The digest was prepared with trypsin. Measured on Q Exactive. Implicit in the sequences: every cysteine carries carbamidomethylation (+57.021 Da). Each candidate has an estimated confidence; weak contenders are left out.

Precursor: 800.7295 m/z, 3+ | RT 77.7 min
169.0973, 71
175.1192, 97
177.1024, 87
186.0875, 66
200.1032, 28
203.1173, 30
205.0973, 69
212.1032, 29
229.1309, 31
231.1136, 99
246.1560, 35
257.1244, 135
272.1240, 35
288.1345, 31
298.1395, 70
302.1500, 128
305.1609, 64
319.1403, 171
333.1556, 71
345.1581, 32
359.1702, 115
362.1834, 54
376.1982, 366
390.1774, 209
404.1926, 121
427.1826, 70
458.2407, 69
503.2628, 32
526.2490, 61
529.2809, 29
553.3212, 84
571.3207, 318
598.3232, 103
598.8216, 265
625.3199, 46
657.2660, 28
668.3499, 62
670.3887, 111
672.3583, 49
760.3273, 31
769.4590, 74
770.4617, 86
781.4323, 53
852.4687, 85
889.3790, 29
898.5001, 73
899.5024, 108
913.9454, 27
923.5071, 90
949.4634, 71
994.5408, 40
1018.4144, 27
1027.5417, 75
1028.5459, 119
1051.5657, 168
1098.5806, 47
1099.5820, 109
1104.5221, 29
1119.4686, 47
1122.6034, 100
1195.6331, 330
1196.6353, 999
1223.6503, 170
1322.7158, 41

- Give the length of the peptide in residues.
  25 residues in total.

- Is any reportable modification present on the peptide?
  Nope.

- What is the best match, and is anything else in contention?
  #1 GFNAIACEGGTVTAGAAALDAHVAR | 0.99

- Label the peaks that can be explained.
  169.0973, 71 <unassigned>
175.1192, 97 <y1>
177.1024, 87 <a2>
186.0875, 66 <unassigned>
200.1032, 28 <unassigned>
203.1173, 30 <unassigned>
205.0973, 69 <b2>
212.1032, 29 <unassigned>
229.1309, 31 <y2-NH3>
231.1136, 99 <unassigned>
246.1560, 35 <y2>
257.1244, 135 <unassigned>
272.1240, 35 <unassigned>
288.1345, 31 <unassigned>
298.1395, 70 <unassigned>
302.1500, 128 <unassigned>
305.1609, 64 <unassigned>
319.1403, 171 <b3>
333.1556, 71 <int(FNA)>
345.1581, 32 <int(IAC)>
359.1702, 115 <unassigned>
362.1834, 54 <a4>
376.1982, 366 <unassigned>
390.1774, 209 <b4>
404.1926, 121 <unassigned>
427.1826, 70 <unassigned>
458.2407, 69 <unassigned>
503.2628, 32 <b5>
526.2490, 61 <unassigned>
529.2809, 29 <unassigned>
553.3212, 84 <y5>
571.3207, 318 <unassigned>
598.3232, 103 <unassigned>
598.8216, 265 <unassigned>
625.3199, 46 <unassigned>
657.2660, 28 <unassigned>
668.3499, 62 <y6>
670.3887, 111 <unassigned>
672.3583, 49 <unassigned>
760.3273, 31 <unassigned>
769.4590, 74 <unassigned>
770.4617, 86 <unassigned>
781.4323, 53 <y7>
852.4687, 85 <y8>
889.3790, 29 <unassigned>
898.5001, 73 <unassigned>
899.5024, 108 <unassigned>
913.9454, 27 <y19 2+>
923.5071, 90 <y9>
949.4634, 71 <y20 2+>
994.5408, 40 <y10>
1018.4144, 27 <unassigned>
1027.5417, 75 <unassigned>
1028.5459, 119 <unassigned>
1051.5657, 168 <y11>
1098.5806, 47 <unassigned>
1099.5820, 109 <unassigned>
1104.5221, 29 <b24-H2O 2+>
1119.4686, 47 <unassigned>
1122.6034, 100 <y12>
1195.6331, 330 <unassigned>
1196.6353, 999 <unassigned>
1223.6503, 170 <y13>
1322.7158, 41 <y14>
Probably mixed in: AGAGFPAEEVVPAIDR (2+), giving b3 200.1032, b4 257.1244, b5 404.1926, y5 571.3207, y6 670.3887, y7 769.4590, y8 898.5001, y9 1027.5417, y10 1098.5806, y11 1195.6331